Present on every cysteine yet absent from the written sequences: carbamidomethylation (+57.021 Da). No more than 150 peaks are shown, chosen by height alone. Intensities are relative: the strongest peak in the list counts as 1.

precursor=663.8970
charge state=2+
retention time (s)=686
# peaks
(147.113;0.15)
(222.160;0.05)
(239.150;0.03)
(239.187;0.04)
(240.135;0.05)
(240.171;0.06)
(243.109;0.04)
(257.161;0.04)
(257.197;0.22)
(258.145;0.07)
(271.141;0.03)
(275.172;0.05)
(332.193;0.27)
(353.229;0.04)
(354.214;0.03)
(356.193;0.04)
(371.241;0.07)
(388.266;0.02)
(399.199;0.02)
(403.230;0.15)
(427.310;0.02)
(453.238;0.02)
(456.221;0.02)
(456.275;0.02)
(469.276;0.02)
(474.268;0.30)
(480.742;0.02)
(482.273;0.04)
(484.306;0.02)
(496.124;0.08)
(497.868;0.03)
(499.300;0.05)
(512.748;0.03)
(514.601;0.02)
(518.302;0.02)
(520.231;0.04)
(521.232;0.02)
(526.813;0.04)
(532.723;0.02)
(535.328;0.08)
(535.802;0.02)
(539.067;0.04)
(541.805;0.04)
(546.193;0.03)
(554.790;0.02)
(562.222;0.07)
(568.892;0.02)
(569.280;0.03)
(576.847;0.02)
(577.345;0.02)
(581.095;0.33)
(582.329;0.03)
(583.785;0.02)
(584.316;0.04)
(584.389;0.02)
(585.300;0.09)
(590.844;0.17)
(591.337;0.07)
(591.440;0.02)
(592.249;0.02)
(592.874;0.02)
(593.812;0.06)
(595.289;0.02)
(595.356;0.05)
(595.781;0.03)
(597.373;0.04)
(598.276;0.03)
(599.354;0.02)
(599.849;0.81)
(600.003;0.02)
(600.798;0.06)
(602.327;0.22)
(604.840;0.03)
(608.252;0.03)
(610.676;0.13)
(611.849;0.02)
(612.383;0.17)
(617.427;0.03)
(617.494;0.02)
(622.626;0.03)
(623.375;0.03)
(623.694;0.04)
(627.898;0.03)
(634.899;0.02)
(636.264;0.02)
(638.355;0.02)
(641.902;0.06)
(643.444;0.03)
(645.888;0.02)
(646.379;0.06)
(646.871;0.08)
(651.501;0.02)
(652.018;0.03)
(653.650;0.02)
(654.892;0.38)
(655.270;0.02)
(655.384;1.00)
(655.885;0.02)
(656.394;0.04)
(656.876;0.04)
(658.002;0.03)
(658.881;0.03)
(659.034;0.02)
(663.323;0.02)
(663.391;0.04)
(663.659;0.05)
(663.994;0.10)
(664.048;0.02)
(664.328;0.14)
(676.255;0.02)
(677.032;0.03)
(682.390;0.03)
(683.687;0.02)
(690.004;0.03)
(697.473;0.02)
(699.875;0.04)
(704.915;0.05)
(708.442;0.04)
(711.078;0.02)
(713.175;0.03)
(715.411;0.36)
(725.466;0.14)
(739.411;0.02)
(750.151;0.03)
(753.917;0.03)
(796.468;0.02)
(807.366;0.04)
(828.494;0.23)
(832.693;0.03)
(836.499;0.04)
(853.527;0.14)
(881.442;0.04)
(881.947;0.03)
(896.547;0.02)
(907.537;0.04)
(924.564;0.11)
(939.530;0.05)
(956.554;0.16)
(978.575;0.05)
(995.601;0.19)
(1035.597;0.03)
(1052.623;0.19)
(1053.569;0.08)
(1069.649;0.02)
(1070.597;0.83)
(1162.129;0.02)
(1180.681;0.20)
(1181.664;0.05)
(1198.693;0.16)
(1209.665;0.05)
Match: KKNQLLQAAGQK
Conf.: high, 99%
PTMs: none; Calculated monoisotopic mass: 1325.7779 Da; Bonds covered: 11 of 11; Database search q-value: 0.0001; Neutral mass: 1325.779 Da; Order not fixed by the main ion series: none
Assigned peaks:
- y1, 147.113
- y2, 275.172
- y3, 332.193
- y4, 403.230
- y5, 474.268
- y6, 602.327
- y7, 715.411
- y8, 828.494
- y9, 956.554
- y10, 1070.597
- y10^2, 535.802
- y11, 1198.693
- y11^2, 599.849
- b2, 257.197
- b3, 371.241
- b4, 499.300
- b5, 612.383
- b6, 725.466
- b7, 853.527
- b8, 924.564
- b9, 995.601
- b10, 1052.623
- b10^2, 526.813
- b11, 1180.681
- b11^2, 590.844
- y2-18, 257.161
- y2-17, 258.145
- y6-17, 585.300
- y9-17, 939.530
- y10-17, 1053.569
- y11-17, 1181.664
- y11-17^2, 591.337
- b2-18, 239.187
- b2-17, 240.171
- b3-18, 353.229
- b3-17, 354.214
- b4-17, 482.273
- b5-17, 595.356
- b6-17, 708.442
- b7-17, 836.499
- b8-17, 907.537
- b9-17, 978.575
- b10-17, 1035.597
- b10-17^2, 518.302
- b11-17^2, 582.329
- a5, 584.389
- a6, 697.473
- parent-18^2, 654.892
- parent-17^2, 655.384
- int NQ, 243.109
- int QAA, 271.141
- int NQL, 356.193
- int NQLL, 469.276
- parent-17^2+i, 655.885

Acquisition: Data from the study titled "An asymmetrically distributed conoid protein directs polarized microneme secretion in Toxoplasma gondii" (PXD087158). Sample species: Toxoplasma gondii ME49. Sample conditions: extract: streptavidin enrichment of biotinylated proteins, in-gel tryptic digest. Protein cleavage by trypsin.